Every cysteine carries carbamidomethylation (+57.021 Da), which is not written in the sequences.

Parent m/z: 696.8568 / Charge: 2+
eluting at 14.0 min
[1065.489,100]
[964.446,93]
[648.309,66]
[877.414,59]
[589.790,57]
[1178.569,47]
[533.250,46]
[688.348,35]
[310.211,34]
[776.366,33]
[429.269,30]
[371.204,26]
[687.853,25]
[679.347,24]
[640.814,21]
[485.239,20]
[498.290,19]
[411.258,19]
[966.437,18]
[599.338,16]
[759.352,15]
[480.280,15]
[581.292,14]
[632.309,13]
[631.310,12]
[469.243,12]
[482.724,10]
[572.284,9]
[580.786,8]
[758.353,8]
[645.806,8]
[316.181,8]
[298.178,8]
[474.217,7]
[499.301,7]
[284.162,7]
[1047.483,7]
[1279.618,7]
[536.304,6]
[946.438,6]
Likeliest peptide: LTLTSTQYNSHK (confident)
Elemental formula: C60H97N17O21; Theoretical neutral mass: 1391.7045 Da; Precursor error: -3.9 ppm; Intensity explained: 83%; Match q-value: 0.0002; Cleavage: one end was not made by the enzyme; Order not shown by the fragments: S10-K12
Interpreted peaks: 310.211 [b3-H2O], 371.204 [y3], 411.258 [b4-H2O], 429.269 [b4], 474.217 [y8-NH3++], 482.724 [y8++], 485.239 [y4], 498.290 [b5-H2O], 533.250 [y9++], 580.786 [y10-H2O++], 589.790 [y10++], 599.338 [b6-H2O], 631.310 [y11-H2O++], 648.309 [y5], 687.853 [precursor-H2O++], 688.348 [precursor-NH3++], 758.353 [y6-H2O], 759.352 [y6-NH3], 776.366 [y6], 877.414 [y7], 946.438 [y8-H2O], 964.446 [y8], 1047.483 [y9-H2O], 1065.489 [y9], 1178.569 [y10], 1279.618 [y11]

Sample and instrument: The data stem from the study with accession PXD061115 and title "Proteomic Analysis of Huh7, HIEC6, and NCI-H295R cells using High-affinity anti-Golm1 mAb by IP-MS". The sample originates from Homo sapiens. Recorded for this sample: strain: NCI-H295R; treatment: control IgG pull-down; extract: immunoprecipitation. For digestion, trypsin was used. Data were collected on Bruker Daltonics timsTOF series.